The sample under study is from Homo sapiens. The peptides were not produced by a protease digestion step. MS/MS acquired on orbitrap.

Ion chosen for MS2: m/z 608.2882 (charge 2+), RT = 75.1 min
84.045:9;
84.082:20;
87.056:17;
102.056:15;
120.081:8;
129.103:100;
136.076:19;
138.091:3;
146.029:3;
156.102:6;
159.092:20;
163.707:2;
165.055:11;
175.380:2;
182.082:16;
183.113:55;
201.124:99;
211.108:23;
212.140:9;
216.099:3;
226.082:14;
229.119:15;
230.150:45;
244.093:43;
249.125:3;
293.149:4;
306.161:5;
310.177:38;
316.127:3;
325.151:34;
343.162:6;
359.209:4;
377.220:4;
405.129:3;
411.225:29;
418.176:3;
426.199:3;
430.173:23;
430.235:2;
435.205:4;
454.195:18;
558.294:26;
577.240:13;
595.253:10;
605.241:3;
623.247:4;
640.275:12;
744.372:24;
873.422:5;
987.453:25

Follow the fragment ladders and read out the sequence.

The precursor's neutral mass is 1214.562 Da, given m/z 608.2882 and charge 2+.

Starting from water plus a proton (19.018), the y series reads from the C-terminus:
y1 182.082: +163.064 = Y
y2 310.177: +128.095 = K
y3 411.225: +101.048 = T
y4 558.294: +147.069 = F
y5 744.372: +186.078 = W
y6 873.422: +129.050 = E
y7 987.453: +114.031 = N
What is left from the last y ion to MH+: 228.12 = a gap that may be D + L/I, or E + V (this step gives no order)

b series, read from the N-terminus, beginning at a proton (1.007):
b2 229.119: +228.112 = a gap that may be D + L/I, or E + V, or M + P (this step gives no order)
b3 343.162: +114.043 = N

Partial sequence: <gap 228.112>NEWFTKY.

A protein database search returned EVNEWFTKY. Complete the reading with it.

228.112 = EV (calculated 228.111)
The peptide's calculated mass is 1214.561 Da.

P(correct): 0.99
Explained peaks: 182.082 y1; 310.177 y2; 411.225 y3; 558.294 y4; 744.372 y5; 873.422 y6; 987.453 y7; 229.119 b2; 343.162 b3; 293.149 y2-NH3; 211.108 b2-H2O; 325.151 b3-H2O; 454.195 b4-H2O; 640.275 b5-H2O; 102.056 a1; 201.124 a2; 212.140 TK-H2O internal; 216.099 NE-CO internal; 226.082 NE-H2O internal; 230.150 TK internal; 244.093 NE internal; 249.125 FT internal; 359.209 FTK-H2O internal; 377.220 FTK internal; 430.173 NEW internal; 435.205 WFT internal; 577.240 NEWF internal; 84.045 immonium E-H2O; 84.082 immonium K-NH3; 87.056 immonium N; 120.081 immonium F; 136.076 immonium Y; 159.092 immonium W